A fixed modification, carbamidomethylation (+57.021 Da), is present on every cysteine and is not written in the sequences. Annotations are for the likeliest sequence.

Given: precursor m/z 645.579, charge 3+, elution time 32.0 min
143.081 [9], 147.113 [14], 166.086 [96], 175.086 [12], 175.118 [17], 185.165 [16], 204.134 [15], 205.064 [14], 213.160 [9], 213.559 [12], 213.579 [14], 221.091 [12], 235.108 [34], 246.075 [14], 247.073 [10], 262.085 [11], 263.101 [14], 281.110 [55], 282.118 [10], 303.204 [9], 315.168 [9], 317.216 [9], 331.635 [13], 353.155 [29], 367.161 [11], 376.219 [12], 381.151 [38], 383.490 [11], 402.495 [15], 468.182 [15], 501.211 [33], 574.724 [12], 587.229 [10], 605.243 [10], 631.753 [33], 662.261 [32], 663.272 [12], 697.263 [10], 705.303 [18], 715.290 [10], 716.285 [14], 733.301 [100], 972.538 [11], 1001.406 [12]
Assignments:
- b(8), 733.301
- y(1), 166.086
- y(2), 281.110
- b(4), 381.151
- b(15)^2+, 631.753
- b(12)^2+, 501.211
- b(7), 662.261
- a(4), 353.155
- a(8), 705.303
- b(5), 468.182
- y(2)-18, 263.101
- GM[Oxidation] internal, 205.064
- b(7)^2+, 331.635
- b(12), 1001.406
- b(13)^2+, 574.724
- GGM[Oxidation] internal, 262.085
- b(8)^2+, 367.161
- MD internal, 247.073
- GHS internal, 282.118
- b(6)-18, 587.229
- b(8)-18, 715.290
- b(6), 605.243
Peptide candidates:
1. DAGHSHGAPGGGM[Oxidation]GGM[Oxidation]GGMDF, 50%
2. DAGHSHGAPGGGM[Oxidation]GGMGGM[Oxidation]DF, 45%
Localization is not certain.
Observed mass: 1933.715 Da

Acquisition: The sample is from Hyphomicrobium sp. MC8b. enzyme=trypsin. MS used: Q Exactive HF.